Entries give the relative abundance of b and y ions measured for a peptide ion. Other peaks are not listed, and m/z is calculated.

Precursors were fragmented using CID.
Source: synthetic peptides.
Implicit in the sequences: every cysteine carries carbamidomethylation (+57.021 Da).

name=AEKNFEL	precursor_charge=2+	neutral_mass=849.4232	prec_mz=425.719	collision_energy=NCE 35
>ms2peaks
132.102(0.22) [y1]
201.087(0.29) [b2]
261.145(0.04) [y2]
295.650(0.05) [b5²⁺]
329.182(0.08) [b3]
360.172(0.58) [b6²⁺]
390.200(0.04) [y6²⁺]
408.213(0.20) [y3]
443.225(0.03) [b4]
522.256(0.03) [y4]
590.293(0.14) [b5]
650.351(0.69) [y5]
719.336(1.00) [b6]
779.393(0.04) [y6]

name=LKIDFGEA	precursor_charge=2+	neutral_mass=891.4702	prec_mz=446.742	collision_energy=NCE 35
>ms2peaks
219.098(0.05) [y2]
242.186(0.31) [b2]
276.119(0.10) [y3]
355.270(0.08) [b3]
390.200(0.10) [y7²⁺]
402.219(1.00) [b7²⁺]
423.187(0.34) [y4]
470.297(0.23) [b4]
538.214(0.09) [y5]
617.366(0.20) [b5]
651.298(0.50) [y6]
674.387(0.06) [b6]
779.393(0.03) [y7]
803.430(0.48) [b7]

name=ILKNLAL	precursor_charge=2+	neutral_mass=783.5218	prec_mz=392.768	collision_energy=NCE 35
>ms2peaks
132.102(0.14) [y1]
203.139(0.05) [y2]
227.175(0.33) [b2]
327.221(0.26) [b6²⁺]
336.226(0.01) [y6²⁺]
430.266(0.01) [y4]
469.313(0.01) [b4]
558.361(1.00) [y5]
582.397(0.08) [b5]
653.434(0.50) [b6]
671.445(0.19) [y6]

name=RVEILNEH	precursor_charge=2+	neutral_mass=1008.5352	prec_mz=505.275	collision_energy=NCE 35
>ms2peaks
156.077(0.22) [y1]
256.177(0.01) [b2]
285.119(0.04) [y2]
385.219(0.11) [b3]
399.162(0.08) [y3]
427.740(0.03) [b7²⁺]
498.303(0.09) [b4]
512.246(0.03) [y4]
611.388(0.23) [b5]
625.330(0.06) [y5]
725.430(0.32) [b6]
754.373(0.02) [y6]
853.441(0.03) [y7]
854.473(1.00) [b7]

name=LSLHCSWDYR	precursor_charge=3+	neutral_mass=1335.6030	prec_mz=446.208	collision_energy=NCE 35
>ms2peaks
175.119(0.01) [y1]
201.123(0.08) [b2]
320.148(0.02) [y4²⁺]
338.182(0.43) [y2]
349.668(0.02) [b6²⁺]
451.266(0.01) [b4]
453.209(0.16) [y3]
500.221(0.23) [b8²⁺]
512.209(0.08) [y7²⁺]
568.751(0.74) [y8²⁺]
611.297(0.01) [b5]
612.267(1.00) [y9²⁺]
639.289(0.06) [y4]
698.329(0.03) [b6]
726.321(0.02) [y5]
886.351(0.09) [y6]